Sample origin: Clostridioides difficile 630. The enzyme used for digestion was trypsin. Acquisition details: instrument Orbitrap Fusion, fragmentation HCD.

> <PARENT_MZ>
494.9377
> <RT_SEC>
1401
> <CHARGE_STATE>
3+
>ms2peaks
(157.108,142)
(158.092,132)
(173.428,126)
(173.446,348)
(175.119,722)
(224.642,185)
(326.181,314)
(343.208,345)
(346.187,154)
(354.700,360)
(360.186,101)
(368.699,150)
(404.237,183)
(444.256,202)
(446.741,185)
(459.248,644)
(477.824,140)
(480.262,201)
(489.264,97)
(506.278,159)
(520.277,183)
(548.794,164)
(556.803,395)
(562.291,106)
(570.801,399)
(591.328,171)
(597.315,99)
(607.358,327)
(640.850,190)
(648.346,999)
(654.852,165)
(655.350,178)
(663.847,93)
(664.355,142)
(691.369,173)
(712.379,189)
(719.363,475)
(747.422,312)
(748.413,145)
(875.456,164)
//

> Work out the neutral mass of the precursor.
1481.791 Da. Working: subtract the proton mass 1.00728 from the m/z, then multiply by 3.

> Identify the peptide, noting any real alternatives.
RRYPYVGFTPAR, 0.99

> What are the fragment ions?
648.35 (y6) | 175.12 (y1) | 459.25 (b3-17) | 719.36 (b5-17) | 570.80 (b9^2) | 343.21 (y3) | 326.18 (y3-17) | 747.42 (y7) | 444.26 (y4) | 446.74 (b7^2) | 520.28 (b8^2) | 655.35 (y11-17^2) | 591.33 (y5) | 654.85 (b11^2) | 875.46 (b7-17) | 368.70 (b5^2) | 157.11 (b2^2) | 158.09 (y1-17) | 562.29 (b9-17^2) | 360.19 (b5-17^2) | 489.26 (parent-17^3) | 663.85 (y11^2)

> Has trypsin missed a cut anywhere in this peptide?
2, after R1 and R2.

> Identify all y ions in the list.
y1, y3, y4, y5, y6, y7 and y11.